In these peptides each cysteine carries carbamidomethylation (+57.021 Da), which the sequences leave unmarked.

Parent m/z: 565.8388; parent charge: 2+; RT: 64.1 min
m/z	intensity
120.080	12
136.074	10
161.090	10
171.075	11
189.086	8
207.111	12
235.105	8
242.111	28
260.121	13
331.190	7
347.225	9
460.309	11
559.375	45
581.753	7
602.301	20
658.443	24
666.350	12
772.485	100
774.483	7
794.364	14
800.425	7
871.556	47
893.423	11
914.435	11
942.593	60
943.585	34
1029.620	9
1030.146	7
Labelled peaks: [(347.23, "y3"), (460.31, "y4"), (559.38, "y5"), (658.44, "y6"), (772.49, "y7"), (871.56, "y8"), (942.59, "y9"), (1029.62, "y10"), (189.09, "b2"), (260.12, "b3"), (171.08, "b2-18"), (242.11, "b3-18"), (161.09, "a2")]
Possible identities:
  TSAVNVVLSLK (0.99)
PTMs: none
Elemental formula: C50H91N13O16
Calculated monoisotopic mass: 1129.6707 Da
Intensity explained: 68%
Observed mass: 1129.663 Da
Termini: one end was not made by the enzyme
Stretches of unproven order: S9-K11

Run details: Sample: Homo sapiens. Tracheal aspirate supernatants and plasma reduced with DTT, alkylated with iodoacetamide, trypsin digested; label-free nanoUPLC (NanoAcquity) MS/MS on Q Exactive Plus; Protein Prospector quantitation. The sample: material: tracheal aspirate; clinical group: intubated premature infant with lung injury. Cleaved with trypsin. Fragmentation was carried out by HCD.